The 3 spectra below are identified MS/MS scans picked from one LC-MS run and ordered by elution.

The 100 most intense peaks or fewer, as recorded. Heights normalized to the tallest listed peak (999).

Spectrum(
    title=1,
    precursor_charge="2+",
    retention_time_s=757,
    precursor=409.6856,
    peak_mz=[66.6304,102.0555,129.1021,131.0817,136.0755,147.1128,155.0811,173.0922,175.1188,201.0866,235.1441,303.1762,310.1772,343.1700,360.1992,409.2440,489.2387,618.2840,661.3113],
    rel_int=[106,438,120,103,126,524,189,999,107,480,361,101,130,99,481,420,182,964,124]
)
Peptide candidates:
  AEEEGGAR, probability 98%
Bonds covered: 5 of 7 | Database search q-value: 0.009 | Species: Mus musculus | Observed mass: 817.357 Da
Peaks accounted for:
102.06 → imm E
173.09 → a2+
175.12 → y1+
201.09 → b2+
303.18 → y3+
343.17 → y4-NH3+
360.20 → y4+
489.24 → y5+
618.28 → y6+

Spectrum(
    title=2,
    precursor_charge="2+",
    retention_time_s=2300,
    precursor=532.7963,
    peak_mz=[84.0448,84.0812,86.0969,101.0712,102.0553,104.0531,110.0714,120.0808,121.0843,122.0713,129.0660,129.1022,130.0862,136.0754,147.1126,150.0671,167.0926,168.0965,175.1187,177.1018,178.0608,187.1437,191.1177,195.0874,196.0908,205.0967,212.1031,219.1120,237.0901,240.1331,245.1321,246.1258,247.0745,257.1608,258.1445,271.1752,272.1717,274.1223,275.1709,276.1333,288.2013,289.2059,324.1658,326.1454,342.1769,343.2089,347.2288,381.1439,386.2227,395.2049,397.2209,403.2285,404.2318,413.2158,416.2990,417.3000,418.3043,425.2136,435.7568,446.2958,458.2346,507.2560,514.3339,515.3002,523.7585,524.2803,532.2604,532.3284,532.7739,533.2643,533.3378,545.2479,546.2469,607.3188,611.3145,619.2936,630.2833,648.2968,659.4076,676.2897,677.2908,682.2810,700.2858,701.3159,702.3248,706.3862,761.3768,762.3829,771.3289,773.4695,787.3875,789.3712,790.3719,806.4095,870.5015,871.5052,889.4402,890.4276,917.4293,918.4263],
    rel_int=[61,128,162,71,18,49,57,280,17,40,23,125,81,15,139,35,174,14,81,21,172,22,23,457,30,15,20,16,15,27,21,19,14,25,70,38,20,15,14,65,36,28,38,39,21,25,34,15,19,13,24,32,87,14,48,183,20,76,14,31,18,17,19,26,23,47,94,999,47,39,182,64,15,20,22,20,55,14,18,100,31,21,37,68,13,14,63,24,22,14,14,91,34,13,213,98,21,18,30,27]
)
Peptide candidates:
  GHPNNVVSIK, probability 99%
Bonds covered: 5 of 9 | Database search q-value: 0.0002 | Species: Mus musculus | Observed mass: 1063.578 Da
Peaks accounted for:
84.08 → imm K-NH3
86.10 → imm L/I
110.07 → imm H
129.10 → y1-H2O+
130.09 → y1-NH3+
147.11 → y1+
167.09 → a2+
168.10 → a2+ isotope
195.09 → b2+
196.09 → b2+ isotope
326.15 → int. PNN
347.23 → y3+
425.21 → int. PNNV
435.76 → y8++
446.30 → y4+
524.28 → precursor-NH3++
611.31 → int. PNNVVS
619.29 → b6+
659.41 → y6+
787.39 → b8-H2O+
870.50 → y8+
871.51 → y8+ isotope

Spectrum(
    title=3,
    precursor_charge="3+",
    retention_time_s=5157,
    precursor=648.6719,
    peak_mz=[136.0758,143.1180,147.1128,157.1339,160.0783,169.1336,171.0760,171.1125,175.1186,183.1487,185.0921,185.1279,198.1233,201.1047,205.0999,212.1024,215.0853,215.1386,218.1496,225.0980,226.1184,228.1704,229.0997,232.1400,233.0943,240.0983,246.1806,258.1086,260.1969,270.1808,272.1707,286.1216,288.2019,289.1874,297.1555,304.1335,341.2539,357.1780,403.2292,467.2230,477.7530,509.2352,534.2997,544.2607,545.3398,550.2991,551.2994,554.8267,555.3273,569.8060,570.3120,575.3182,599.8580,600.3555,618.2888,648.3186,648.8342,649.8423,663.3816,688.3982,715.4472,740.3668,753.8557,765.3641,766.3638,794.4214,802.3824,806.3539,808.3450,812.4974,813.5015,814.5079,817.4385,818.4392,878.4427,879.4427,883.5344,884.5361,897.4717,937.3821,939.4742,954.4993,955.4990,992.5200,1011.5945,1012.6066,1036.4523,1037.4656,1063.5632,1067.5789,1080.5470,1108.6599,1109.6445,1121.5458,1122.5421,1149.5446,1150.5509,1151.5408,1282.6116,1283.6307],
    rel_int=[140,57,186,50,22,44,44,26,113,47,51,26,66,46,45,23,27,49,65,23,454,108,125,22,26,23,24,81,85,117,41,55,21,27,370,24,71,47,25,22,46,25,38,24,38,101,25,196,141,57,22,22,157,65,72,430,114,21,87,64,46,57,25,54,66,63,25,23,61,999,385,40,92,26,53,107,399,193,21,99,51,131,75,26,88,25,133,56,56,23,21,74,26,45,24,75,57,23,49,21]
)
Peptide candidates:
  VKLPSHSDGTQMIFNAAK, probability 90%
Bonds covered: 12 of 17 | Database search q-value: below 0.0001 | Species: Mus musculus | Observed mass: 1942.994 Da
Peaks accounted for:
147.11 → y1+
218.15 → y2+
228.17 → b2+
289.19 → y3+
341.25 → b3+
403.23 → y4+
550.30 → y5+
551.30 → y5+ isotope
663.38 → y6+
753.86 → y14++
794.42 → y7+
802.38 → y15++
1080.55 → y10+
1282.61 → y12+

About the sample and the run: Derived from Mus musculus. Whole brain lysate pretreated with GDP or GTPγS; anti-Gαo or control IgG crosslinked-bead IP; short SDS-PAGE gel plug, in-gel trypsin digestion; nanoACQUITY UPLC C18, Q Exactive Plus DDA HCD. Recorded for this sample: material: whole brain lysate immunoprecipitate; treatment: anti-Gαo IP, GDP; dose: 100 µM nucleotide; extract: gel plug in-gel tryptic digest. The proteins underwent trypsin digestion. Spectra from Q Exactive Plus.